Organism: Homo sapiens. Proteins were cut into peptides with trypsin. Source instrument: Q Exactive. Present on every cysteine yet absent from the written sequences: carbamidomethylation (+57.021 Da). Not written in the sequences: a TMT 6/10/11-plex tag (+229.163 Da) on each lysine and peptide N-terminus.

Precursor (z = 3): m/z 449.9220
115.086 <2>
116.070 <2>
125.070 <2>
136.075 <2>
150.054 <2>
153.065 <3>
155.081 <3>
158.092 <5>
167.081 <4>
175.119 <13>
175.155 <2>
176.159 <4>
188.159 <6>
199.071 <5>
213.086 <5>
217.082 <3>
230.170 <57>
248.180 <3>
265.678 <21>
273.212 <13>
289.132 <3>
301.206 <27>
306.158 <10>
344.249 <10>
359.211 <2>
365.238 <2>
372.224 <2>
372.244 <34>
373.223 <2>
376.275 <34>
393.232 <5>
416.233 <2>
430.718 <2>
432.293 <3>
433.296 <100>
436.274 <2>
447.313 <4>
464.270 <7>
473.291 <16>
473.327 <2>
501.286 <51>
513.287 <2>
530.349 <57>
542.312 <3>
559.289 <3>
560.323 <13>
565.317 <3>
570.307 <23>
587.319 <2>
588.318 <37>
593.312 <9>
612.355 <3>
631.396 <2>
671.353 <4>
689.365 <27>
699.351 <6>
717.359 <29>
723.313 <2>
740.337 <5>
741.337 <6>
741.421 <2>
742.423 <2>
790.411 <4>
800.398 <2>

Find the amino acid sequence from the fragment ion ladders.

The precursor sits at m/z 449.9220 with charge 3+, so the neutral mass is 1346.744 Da.

Take water plus a proton (19.018) as the start and read the y series from the C-terminus:
y1 376.275: +357.257 = K(+229.16)
y2 433.296: +57.021 = G
y3 530.349: +97.053 = P
y4 631.396: +101.047 = T
End of the y ladder to MH+: 716.36 = an unread stretch

Series: b; read from: N-terminus; start: a proton (1.007):
b1 301.206: +300.199 = A with the terminal +229.16
b2 372.244: +71.038 = A
b3 501.286: +129.042 = E
b4 588.318: +87.032 = S
b5 717.359: +129.041 = E

Peptide: AAESETPGK | calculated mass: 1346.745 Da.

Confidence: 99%
Interpreted peaks: internal PG 155.081, internal ES-H2O 199.071, internal ES 217.082, cleaved tag 230.170, y3^2 265.678, a1 273.212, b1 301.206, a2 344.249, b2 372.244, y1 376.275, y2 433.296, a3 473.291, b3 501.286, y3 530.349, a4 560.323, b4-H2O 570.307, b4 588.318, y4 631.396, a5 689.365, b5-H2O 699.351, b5 717.359, y5-H2O 742.423, b6-H2O 800.398